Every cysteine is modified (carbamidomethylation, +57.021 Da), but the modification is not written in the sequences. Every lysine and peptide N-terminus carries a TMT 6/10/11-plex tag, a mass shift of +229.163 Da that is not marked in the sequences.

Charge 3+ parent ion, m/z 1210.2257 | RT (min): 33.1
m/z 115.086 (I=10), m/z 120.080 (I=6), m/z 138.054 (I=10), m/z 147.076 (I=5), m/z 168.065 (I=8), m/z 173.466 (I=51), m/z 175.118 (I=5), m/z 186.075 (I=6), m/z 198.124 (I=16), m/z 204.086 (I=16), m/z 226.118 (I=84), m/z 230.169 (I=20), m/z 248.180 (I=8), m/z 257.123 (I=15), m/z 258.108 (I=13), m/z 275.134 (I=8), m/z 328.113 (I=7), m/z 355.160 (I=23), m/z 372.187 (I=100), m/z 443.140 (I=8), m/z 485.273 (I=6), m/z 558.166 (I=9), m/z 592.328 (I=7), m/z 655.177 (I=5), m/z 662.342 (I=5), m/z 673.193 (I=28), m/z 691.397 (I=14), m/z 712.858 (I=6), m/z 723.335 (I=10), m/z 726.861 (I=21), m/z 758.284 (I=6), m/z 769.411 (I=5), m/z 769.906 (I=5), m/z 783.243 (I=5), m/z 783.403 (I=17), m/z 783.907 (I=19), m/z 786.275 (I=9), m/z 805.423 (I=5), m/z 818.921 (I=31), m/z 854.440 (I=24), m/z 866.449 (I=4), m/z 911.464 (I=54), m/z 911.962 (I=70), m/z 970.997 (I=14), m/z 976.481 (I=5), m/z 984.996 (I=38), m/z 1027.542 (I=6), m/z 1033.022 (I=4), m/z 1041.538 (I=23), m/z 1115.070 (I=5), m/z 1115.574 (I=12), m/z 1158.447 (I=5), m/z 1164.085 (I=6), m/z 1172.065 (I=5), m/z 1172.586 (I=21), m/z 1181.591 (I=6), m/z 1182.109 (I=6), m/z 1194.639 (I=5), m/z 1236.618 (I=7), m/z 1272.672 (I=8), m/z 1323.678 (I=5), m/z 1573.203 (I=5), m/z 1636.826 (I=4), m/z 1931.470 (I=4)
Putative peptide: FACDKNEELAANFLFDQPDDDDDLPQQ - 99%
Mods: only the fixed ones
Elemental formula: C152[13C]8H236N36[15N]2O56S
Calculated monoisotopic mass: 3627.6717 Da
Intensity explained: 74%
Bond coverage: 17 of 26
Protein: UV excision repair protein RAD23 (CTHT_0025730, G0S673)
Specificity: one end was not made by the enzyme
Fragment ions:
mz,ion
120.080,imm F
147.076,y1
198.124,int. QP-CO
226.118,int. QP
230.169,cleaved tag
257.123,y2-H2O
258.108,y2-NH3
275.134,y2
328.113,int. PDD
355.160,y3-NH3
372.187,y3
443.140,int. PDDD
485.273,y4
558.166,int. PDDDD
662.342,b7++
673.193,int. PDDDDD
723.335,b4
726.861,b8++
783.403,b9++
783.907,b9++ isotope
818.921,b10++
854.440,b11++
911.464,b12++
911.962,b12++ isotope
976.481,b13-NH3++
984.996,b13++
1033.022,b14-NH3++
1041.538,b14++
1115.070,b15++
1115.574,b15++ isotope
1172.586,b16++
1194.639,b6
1236.618,b17++
1323.678,b7
1636.826,b10

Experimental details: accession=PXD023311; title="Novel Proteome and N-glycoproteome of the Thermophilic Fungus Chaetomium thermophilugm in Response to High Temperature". Organism of origin: Thermochaetoides thermophila. Recorded for this sample: strain: CGMCC 3.17990; material: mycelium; medium: CCM medium; time: 3 days growth; temperature: 30, 50 and 55 °C mixed in one TMT set; fraction: 3. Enzyme used for proteolysis: trypsin. Tandem mass spectra were obtained on Q Exactive Plus by means of HCD fragmentation.